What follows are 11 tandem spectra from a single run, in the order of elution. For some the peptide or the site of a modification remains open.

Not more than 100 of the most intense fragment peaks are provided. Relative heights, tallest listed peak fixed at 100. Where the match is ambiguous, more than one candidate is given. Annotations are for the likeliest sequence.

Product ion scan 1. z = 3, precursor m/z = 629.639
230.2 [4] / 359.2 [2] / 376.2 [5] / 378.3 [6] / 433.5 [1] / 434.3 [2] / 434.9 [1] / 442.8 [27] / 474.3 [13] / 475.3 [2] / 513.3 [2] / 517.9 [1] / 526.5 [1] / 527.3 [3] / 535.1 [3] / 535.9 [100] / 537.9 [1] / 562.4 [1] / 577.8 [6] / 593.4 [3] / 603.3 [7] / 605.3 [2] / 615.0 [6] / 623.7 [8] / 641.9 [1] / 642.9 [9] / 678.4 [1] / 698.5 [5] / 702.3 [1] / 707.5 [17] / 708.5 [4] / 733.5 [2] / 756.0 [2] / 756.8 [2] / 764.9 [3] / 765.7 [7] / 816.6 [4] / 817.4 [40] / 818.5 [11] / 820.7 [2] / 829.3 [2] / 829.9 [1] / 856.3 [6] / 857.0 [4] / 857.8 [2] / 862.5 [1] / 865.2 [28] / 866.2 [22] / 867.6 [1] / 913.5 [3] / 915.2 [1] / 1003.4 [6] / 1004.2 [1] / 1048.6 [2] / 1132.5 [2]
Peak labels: 376.2: y1; 442.8: y5++; 474.3: b2; 475.3: b2 13C; 535.9: y7++; 577.8: b8++; 593.4: y8++; 603.3: b3; 642.9: y9++; 702.3: b4; 707.5: y10++; 764.9: y11++; 817.4: b5; 818.5: b5 13C; 856.3: b6-H2O; 1003.4: b7; 1004.2: b7 13C
Best candidate: (tmt)-EDEVDGEEQTQK(tmt) and a sodium ion in place of a proton (+21.982 Da), position not fixed by the fragments
Certainty: fairly high, 90%

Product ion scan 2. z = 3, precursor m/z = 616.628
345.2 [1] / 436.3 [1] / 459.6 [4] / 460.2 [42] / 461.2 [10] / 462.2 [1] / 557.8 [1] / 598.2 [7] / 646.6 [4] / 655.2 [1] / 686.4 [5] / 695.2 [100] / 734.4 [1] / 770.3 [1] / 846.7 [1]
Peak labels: 460.2: b2; 461.2: b2 13C; 598.2: y8++; 646.6: y9++; 695.2: y10++
Best candidate: (tmt)-DDPPPPEDDENK(tmt) + a sodium ion in place of a proton (+21.982 Da) (site open)
Certainty: low, 40%

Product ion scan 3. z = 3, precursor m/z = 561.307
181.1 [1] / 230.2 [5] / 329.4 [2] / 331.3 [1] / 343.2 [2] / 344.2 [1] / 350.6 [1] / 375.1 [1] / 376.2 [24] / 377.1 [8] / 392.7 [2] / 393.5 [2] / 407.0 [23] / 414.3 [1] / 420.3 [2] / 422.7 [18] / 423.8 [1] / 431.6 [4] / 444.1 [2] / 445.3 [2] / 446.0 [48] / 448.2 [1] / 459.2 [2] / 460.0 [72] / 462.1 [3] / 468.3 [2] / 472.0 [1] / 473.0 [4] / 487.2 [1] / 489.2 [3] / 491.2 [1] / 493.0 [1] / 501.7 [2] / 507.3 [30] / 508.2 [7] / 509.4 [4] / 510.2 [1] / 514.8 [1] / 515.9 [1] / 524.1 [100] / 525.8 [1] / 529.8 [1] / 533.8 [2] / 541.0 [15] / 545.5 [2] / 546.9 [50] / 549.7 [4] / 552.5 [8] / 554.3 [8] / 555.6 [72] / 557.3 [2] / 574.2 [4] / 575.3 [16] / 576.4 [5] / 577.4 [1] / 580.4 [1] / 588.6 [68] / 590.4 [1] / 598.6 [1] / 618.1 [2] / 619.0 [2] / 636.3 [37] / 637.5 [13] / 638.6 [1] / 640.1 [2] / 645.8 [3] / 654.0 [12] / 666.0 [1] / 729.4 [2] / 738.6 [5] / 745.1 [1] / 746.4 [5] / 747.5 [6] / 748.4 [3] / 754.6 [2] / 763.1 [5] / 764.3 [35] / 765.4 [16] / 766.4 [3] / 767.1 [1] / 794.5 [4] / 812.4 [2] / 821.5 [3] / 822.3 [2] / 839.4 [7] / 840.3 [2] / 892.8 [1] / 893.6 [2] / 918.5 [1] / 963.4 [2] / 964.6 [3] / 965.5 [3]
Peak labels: none
Best candidate: not identified

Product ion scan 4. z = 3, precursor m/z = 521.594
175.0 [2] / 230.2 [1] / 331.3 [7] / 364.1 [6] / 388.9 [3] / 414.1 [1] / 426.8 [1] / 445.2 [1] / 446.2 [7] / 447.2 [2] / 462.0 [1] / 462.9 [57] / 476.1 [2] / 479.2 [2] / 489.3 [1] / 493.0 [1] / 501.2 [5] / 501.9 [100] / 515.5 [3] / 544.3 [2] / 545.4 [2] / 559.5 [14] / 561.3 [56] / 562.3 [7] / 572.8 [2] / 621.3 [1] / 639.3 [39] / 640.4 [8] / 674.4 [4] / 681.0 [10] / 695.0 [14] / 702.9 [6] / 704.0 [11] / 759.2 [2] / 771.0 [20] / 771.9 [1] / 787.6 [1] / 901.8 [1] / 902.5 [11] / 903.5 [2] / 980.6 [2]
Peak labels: 175.0: y1; 388.9: y6++; 446.2: b2; 447.2: b2 13C; 462.9: b6++; 476.1: y4; 501.9: y8++; 515.5: prec-H2O+++; 559.5: y9++; 561.3: b3; 562.3: b3 13C; 639.3: y5; 640.4: y5 13C; 674.4: b4; 695.0: b10++; 759.2: y6-NH3
Best candidate: (tmt)-SEDLLDYGPFR plus a sodium ion in place of a proton (+21.982 Da), site not determined
Certainty: fairly high, 90%

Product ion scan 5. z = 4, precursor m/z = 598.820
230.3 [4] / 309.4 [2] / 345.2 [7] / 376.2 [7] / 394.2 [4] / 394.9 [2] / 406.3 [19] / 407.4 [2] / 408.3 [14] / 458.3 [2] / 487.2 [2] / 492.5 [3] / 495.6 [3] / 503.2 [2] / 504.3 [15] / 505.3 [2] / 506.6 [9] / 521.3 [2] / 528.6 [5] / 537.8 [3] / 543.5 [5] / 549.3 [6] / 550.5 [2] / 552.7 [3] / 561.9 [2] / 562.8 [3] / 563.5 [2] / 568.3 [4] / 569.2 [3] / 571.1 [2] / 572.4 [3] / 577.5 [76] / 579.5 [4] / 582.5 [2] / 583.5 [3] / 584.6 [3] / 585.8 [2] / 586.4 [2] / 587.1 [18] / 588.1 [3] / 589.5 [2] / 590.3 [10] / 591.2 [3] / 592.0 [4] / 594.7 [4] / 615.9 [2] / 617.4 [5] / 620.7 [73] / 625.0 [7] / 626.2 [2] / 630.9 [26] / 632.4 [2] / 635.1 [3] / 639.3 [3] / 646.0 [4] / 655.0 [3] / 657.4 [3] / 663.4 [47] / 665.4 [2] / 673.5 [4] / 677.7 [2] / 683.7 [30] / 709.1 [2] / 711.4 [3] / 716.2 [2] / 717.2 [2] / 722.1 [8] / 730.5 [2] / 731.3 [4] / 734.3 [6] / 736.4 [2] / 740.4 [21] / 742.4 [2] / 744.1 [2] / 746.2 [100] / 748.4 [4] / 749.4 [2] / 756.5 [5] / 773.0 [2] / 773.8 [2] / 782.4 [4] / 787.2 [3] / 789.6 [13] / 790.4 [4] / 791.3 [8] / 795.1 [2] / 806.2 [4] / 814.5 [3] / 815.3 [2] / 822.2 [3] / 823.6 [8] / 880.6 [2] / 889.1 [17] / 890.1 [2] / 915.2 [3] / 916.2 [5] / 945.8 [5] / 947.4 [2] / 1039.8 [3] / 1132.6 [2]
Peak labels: 345.2: b1; 406.3: y4; 407.4: y4 13C; 408.3: b3++; 458.3: b2; 504.3: y5-NH3; 505.3: y5-NH3 13C; 506.6: b5++; 521.3: y5; 683.7: y16+++; 782.4: y7; 789.6: y14++
Best candidate: (tmt)-DLK(tmt)PVLDSYVFNDGSSR plus a sodium ion in place of a proton (+21.982 Da), site not determined
Certainty: fairly high, 90%

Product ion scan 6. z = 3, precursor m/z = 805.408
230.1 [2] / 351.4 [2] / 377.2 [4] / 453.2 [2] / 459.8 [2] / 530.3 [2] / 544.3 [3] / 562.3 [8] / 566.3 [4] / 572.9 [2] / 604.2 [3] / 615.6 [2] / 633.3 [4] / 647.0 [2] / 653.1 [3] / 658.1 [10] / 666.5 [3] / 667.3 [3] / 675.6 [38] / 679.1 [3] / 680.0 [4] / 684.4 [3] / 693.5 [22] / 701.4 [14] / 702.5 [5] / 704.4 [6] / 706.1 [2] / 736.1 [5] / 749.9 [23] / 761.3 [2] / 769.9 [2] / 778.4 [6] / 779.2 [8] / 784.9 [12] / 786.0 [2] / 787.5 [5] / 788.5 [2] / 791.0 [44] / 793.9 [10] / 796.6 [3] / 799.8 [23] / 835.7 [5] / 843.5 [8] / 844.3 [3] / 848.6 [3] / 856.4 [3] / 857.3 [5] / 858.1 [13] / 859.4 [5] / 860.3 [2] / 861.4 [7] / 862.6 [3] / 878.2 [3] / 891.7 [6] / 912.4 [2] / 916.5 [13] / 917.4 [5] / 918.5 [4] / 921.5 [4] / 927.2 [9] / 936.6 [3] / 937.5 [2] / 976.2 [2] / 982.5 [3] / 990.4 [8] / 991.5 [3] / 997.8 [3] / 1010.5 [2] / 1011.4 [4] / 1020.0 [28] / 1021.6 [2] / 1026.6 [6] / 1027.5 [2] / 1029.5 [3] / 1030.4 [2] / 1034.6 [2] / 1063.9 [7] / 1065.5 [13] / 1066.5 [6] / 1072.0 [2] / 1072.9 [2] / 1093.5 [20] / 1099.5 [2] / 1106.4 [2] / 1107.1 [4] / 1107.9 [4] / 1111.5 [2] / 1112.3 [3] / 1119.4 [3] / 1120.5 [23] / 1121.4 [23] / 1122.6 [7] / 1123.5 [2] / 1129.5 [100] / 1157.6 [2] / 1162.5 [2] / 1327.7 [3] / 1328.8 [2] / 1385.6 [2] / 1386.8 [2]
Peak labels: none
Best candidate: no peptide assigned

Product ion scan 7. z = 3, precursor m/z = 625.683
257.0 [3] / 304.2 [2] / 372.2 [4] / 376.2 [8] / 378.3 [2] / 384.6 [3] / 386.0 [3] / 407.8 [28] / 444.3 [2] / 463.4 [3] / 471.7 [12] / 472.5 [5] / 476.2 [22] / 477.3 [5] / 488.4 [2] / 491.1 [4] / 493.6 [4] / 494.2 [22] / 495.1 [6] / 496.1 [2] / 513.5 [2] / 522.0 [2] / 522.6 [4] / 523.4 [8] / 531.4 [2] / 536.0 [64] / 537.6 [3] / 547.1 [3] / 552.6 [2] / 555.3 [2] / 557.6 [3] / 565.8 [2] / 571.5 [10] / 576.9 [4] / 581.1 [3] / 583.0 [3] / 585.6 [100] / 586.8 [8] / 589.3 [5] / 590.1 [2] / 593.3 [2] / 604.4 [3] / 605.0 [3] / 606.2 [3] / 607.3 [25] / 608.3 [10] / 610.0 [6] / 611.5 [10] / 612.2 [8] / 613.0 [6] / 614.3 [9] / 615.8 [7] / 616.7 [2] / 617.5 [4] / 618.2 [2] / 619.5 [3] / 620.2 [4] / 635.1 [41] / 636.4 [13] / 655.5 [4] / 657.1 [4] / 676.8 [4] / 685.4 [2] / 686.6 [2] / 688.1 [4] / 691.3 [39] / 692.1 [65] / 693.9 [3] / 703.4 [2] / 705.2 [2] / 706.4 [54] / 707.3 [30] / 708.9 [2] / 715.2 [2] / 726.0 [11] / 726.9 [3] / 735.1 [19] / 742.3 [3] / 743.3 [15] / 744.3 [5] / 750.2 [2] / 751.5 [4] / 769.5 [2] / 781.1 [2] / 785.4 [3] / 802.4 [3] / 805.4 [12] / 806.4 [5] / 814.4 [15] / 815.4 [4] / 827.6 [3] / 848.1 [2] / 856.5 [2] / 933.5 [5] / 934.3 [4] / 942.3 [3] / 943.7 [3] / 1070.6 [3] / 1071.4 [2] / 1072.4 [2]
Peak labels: 407.8: b5++; 471.7: b6++; 476.2: y4-H2O; 477.3: y4-H2O 13C; 494.2: y4; 495.1: y4 13C; 536.0: b7++; 585.6: b8++; 589.3: y5-H2O; 590.1: y5-H2O 13C; 607.3: y5; 608.3: y5 13C; 614.3: y11-H2O++; 635.1: b9++; 691.3: b10++; 706.4: y6; 707.3: y6 13C; 726.0: b11-H2O++; 735.1: b11++; 743.3: b4; 744.3: b4 13C; 805.4: y7; 806.4: y7 13C; 814.4: b5; 815.4: b5 13C; 933.5: y8; 1070.6: b7
Best candidate: (tmt)-VWDLAQQVVLSS(-h2o)YR
Certainty: low, 50%
Close rivals: (tmt)-VWDLAQQVVLS(-h2o)SYR (very low, 35%)
The peaks do not settle the modification site.

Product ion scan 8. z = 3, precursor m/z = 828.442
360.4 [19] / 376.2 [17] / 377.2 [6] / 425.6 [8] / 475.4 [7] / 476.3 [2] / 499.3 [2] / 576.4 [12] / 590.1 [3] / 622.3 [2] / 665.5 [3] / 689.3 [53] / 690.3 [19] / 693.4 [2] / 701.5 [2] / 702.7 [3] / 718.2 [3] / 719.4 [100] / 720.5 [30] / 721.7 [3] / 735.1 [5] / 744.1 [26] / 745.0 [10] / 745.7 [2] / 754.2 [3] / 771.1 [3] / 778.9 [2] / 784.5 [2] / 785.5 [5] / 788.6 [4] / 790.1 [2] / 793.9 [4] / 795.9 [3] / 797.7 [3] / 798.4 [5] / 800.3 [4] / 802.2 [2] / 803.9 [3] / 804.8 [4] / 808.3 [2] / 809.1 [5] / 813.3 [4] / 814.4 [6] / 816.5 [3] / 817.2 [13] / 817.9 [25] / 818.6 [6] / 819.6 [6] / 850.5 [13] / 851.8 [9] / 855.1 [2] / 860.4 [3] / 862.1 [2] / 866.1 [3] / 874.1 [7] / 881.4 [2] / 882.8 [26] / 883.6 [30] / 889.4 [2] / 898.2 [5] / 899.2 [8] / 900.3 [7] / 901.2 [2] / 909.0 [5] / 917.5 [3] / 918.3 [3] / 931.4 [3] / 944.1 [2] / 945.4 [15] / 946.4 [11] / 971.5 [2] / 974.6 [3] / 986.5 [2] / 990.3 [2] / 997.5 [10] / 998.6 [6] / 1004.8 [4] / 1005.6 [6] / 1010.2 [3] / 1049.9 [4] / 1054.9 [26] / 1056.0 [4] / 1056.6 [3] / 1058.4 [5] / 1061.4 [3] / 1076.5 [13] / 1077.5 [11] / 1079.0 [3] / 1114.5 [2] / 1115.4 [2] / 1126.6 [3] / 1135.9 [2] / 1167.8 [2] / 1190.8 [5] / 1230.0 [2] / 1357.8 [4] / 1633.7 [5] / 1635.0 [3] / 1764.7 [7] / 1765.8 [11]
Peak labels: 360.4: y4++; 376.2: y1; 377.2: y1 13C; 425.6: y5++; 475.4: y2; 476.3: y2 13C; 576.4: b3; 622.3: y3; 689.3: b4; 690.3: b4 13C; 719.4: y4; 720.5: y4 13C; 744.1: b11++; 817.9: b12++; 850.5: y5; 882.8: b13++; 945.4: y14-H2O++; 986.5: b7; 997.5: y6; 998.6: y6 13C; 1054.9: b16++; 1114.5: b8; 1115.4: b8 13C; 1126.6: y7; 1357.8: b10; 1633.7: b12; 1764.7: b13
Best candidate: (tmt)-C(cam)SVLPLSQN(deam)QEFMPFVK(tmt)
Certainty: medium, 75%
Close rivals: (tmt)-C(cam)SVLPLSQ(deam)NQEFMPFVK(tmt) (very low, 10%); (tmt)-C(cam)SVLPLSQNQ(deam)EFMPFVK(tmt) (very low, 10%)
The peaks do not settle the modification site.

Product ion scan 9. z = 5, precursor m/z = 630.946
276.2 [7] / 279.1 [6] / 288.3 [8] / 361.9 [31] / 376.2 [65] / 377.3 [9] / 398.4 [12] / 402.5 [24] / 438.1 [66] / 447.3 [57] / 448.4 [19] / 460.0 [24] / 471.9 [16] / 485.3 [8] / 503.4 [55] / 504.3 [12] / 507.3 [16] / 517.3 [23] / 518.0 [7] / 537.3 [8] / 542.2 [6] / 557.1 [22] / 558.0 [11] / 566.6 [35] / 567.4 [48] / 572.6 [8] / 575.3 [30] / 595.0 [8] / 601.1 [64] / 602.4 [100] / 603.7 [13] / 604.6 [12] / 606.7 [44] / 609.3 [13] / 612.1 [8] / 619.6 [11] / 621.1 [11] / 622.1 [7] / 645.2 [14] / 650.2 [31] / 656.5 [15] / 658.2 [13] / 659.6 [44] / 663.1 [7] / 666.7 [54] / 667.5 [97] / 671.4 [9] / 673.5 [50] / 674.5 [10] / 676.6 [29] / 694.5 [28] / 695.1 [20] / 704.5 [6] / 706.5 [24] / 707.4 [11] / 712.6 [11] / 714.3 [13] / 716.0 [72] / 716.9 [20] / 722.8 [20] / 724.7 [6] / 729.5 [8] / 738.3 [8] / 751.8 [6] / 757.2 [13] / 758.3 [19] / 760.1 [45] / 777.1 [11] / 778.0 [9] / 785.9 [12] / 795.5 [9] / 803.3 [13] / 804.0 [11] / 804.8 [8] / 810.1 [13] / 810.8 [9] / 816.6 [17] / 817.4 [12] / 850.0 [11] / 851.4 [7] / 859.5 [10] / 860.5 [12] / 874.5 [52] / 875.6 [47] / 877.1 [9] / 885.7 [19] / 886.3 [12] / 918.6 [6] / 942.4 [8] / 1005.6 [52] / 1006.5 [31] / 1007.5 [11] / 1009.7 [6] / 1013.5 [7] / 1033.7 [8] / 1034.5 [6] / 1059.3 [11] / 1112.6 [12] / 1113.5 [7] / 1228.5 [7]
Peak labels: 288.3: y3++; 361.9: y4++; 376.2: y1; 377.3: y1 13C; 447.3: y2; 448.4: y2 13C; 517.3: y7++; 575.3: y3; 602.4: y9++; 656.5: b4; 760.1: y12++; 816.6: b14++; 874.5: b6; 918.6: y6; 1005.6: b7; 1006.5: b7 13C; 1009.7: b18++; 1033.7: y7; 1034.5: y7 13C; 1059.3: b19++
Best candidate: (tmt)-VIDVFAMPQSGTGVSVEAVDPVFQAK(tmt) with an M+1 precursor
Certainty: high, 99%
Modifications: a TMT 6/10/11-plex tag on the N-terminus and a TMT 6/10/11-plex tag on K26; Order not shown by the fragments: V1-V4, F5-A6, P8-V14, S15-E17, P21-V22

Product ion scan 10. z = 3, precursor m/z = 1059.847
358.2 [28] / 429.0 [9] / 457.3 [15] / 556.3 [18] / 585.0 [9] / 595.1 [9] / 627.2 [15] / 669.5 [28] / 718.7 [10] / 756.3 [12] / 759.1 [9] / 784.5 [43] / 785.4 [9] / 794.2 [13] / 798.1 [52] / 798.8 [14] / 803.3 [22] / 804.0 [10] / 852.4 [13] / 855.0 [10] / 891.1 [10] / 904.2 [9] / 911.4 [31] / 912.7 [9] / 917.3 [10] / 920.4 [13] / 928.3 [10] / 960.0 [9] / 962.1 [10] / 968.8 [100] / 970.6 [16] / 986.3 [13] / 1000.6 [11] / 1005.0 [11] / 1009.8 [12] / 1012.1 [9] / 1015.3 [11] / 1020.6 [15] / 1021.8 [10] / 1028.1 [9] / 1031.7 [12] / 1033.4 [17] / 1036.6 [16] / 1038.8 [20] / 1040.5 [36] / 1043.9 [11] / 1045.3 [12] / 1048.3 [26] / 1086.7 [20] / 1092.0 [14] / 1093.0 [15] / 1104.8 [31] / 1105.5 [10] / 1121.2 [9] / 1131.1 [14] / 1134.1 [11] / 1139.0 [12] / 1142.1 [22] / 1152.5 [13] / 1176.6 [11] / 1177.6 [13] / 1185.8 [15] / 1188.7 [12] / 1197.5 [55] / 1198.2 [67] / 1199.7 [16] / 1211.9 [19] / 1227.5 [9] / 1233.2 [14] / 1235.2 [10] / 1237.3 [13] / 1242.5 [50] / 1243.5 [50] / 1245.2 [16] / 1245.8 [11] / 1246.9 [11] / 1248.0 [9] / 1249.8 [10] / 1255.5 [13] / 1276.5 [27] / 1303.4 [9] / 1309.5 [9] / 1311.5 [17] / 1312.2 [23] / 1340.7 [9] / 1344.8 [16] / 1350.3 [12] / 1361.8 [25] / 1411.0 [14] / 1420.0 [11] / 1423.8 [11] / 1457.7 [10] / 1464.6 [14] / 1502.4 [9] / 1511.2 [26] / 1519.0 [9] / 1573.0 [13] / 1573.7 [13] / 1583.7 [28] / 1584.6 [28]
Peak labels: 358.2: b1; 457.3: b2; 556.3: b3; 627.2: y5; 669.5: b4; 756.3: y6; 784.5: b5; 785.4: b5 13C; 798.1: b12++; 911.4: b14++; 968.8: b15++; 970.6: b7; 1104.8: y19++; 1197.5: y21++; 1211.9: b20++; 1242.5: y11; 1255.5: y22++; 1457.7: b11; 1502.4: b25++; 1583.7: y14; 1584.6: y14 13C
Best candidate: (tmt)-QVVIDGETC(cam)LLDILDTAGQEEYSAMR, carrying a sodium ion in place of a proton (+21.982 Da) at an undetermined site
Certainty: low, 40%

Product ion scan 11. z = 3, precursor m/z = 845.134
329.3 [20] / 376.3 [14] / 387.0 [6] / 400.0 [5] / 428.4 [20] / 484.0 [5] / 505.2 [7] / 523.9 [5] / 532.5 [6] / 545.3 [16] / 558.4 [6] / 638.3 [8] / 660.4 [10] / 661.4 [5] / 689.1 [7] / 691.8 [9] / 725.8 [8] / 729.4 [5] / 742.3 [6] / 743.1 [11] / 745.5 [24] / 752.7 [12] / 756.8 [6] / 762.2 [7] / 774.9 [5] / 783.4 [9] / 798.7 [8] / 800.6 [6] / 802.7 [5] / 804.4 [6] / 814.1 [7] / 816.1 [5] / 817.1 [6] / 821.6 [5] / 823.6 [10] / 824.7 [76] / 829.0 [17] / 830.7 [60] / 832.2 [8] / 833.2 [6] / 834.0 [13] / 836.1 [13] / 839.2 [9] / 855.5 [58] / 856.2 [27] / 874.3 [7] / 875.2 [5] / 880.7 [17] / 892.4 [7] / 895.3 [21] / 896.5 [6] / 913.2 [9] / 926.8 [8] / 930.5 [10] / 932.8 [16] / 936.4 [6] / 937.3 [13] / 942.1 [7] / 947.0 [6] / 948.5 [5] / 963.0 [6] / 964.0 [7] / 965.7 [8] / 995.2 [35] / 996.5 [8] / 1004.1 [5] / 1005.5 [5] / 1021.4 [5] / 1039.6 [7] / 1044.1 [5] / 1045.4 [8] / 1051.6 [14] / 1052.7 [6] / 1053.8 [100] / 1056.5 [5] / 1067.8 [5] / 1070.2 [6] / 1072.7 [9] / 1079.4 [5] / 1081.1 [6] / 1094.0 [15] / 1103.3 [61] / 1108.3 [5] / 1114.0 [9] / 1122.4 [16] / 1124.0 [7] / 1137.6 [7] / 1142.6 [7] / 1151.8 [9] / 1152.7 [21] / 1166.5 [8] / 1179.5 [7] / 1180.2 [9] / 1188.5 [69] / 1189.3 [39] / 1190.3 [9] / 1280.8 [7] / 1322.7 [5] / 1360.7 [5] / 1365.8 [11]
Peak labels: 329.3: b1; 428.4: b2; 545.3: y5; 691.8: y12++; 745.5: y7; 824.7: b6; 839.2: prec-H2O+++; 855.5: y15++; 895.3: b14++; 913.2: y16++; 930.5: b15++; 948.5: y17++; 995.2: b16++; 1051.6: b17++; 1053.8: y19++; 1103.3: y20++; 1108.3: b18++; 1151.8: b9 or b19++; 1180.2: b20++
Best candidate: (tmt)-VVPLADIITPNQFEAELLSGR and a sodium ion in place of a proton (+21.982 Da), position not fixed by the fragments
Certainty: fairly high, 90%

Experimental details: Taxon: Homo sapiens. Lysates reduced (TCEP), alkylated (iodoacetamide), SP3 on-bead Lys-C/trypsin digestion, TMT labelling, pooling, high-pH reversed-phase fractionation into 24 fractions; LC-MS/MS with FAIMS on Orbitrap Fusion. Conditions of this sample: material: cell line lysate. Protease: trypsin. The measurements used Orbitrap Fusion as the mass spectrometer and CID for fragmentation. The fragment scans are low resolution (about ±0.5 m/z).